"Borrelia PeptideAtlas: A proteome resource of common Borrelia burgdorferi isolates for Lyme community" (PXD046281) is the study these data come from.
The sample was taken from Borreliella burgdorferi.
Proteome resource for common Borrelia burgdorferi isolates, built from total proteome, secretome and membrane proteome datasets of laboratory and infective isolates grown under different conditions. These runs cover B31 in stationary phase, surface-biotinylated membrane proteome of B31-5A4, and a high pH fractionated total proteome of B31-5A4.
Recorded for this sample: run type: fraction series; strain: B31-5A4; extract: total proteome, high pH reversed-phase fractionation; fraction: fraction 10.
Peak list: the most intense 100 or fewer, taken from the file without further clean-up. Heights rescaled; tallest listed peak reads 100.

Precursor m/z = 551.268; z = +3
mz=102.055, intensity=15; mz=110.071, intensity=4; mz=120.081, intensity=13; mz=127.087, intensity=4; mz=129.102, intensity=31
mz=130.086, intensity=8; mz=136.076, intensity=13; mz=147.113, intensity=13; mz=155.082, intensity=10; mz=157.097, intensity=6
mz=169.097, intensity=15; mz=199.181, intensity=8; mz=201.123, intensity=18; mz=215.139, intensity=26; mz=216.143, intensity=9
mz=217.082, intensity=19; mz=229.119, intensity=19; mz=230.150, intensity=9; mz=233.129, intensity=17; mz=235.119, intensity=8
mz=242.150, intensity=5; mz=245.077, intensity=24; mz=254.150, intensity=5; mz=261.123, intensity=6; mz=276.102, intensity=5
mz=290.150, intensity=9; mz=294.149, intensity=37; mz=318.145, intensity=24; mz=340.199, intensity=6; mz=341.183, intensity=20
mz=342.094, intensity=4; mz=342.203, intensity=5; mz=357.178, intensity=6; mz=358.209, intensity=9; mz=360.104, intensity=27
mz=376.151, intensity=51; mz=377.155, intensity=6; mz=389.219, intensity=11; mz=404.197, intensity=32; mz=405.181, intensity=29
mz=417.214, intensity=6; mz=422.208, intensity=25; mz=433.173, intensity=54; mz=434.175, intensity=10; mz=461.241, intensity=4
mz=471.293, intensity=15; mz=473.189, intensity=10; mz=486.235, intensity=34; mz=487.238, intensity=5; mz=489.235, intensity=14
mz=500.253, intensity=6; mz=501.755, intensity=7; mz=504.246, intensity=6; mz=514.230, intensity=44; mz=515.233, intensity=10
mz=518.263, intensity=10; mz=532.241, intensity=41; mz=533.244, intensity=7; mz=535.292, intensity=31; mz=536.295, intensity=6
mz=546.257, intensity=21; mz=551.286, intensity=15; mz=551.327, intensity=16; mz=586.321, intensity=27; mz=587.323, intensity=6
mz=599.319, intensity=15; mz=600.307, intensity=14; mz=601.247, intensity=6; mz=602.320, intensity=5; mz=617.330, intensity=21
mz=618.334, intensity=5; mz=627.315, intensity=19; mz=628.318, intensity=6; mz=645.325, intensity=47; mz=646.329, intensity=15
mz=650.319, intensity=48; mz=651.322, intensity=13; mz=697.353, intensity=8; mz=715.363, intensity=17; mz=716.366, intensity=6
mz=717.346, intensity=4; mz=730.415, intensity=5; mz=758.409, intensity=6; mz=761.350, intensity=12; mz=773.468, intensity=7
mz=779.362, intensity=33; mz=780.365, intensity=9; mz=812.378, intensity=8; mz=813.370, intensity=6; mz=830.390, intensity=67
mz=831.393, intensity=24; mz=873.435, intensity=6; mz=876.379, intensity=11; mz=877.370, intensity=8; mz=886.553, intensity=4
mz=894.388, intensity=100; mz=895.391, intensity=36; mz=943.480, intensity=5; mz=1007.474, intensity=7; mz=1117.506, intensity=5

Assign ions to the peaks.
- y1, 147.113
- y2, 294.149
- y3, 422.208
- y4, 535.292
- y5, 650.319
- y6, 779.362
- y7, 894.388
- y8, 1007.474
- b2, 157.097
- b3, 254.150
- b4, 417.214
- b5, 532.241
- b6, 645.325
- b7, 758.409
- b8, 873.435
- b10, 1117.506
- y1-NH3, 130.086
- y2-CH4SO, 230.150
- y3-CH4SO, 358.209
- y3-H2O, 404.197
- y3-NH3, 405.181
- y4-CH4SO, 471.293
- y4-NH3, 518.263
- y5-CH4SO, 586.321
- y6-CH4SO, 715.363
- y6-H2O, 761.350
- y7-CH4SO, 830.390
- y7-H2O, 876.379
- y8-CH4SO, 943.480
- b5-H2O, 514.230
- b6-H2O, 627.315
- a2, 129.102
- a4, 389.219
- a5, 504.246
- a6, 617.330
- a7, 730.415
- GP-CO internal, 127.087
- GP internal, 155.082
- DL-CO internal, 201.123
- DE-CO internal, 217.082
- DL internal, 229.119
- PY-CO internal, 233.129
- IQ internal, 242.150
- DE internal, 245.077
- PY internal, 261.123
- QM(ox) internal, 276.102
- GPY internal, 318.145
- DED-H2O internal, 342.094
- DLI internal, 342.203
- DIQ internal, 357.178
- DED internal, 360.104
- PYD internal, 376.151
- GPYD internal, 433.173
- IDED internal, 473.189
- PYDL internal, 489.235
- PYDLI internal, 602.320
- PYDLID internal, 717.346
- immonium E, 102.055
- immonium Y, 136.076
- PYD internal M+1, 377.155
- GPYD internal M+1, 434.175
- b5-H2O M+1, 515.233
- b5 M+1, 533.244
- y4 M+1, 536.295
- y5-CH4SO M+1, 587.323
- a6 M+1, 618.334
- b6-H2O M+1, 628.318
- b6 M+1, 646.329
- y5 M+1, 651.322
- y6-CH4SO M+1, 716.366
- y6 M+1, 780.365
- y7-CH4SO M+1, 831.393
- y7-H2O M+1, 877.370
- y7 M+1, 895.391

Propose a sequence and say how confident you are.
#1 VGPYDLIDEDIQM(ox)K - 99%

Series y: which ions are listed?
y1, y2, y3, y4, y5, y6, y7 and y8.

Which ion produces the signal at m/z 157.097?
Ion b2 is the peak at m/z 157.097: the first 2 residues (VG), charge 1+.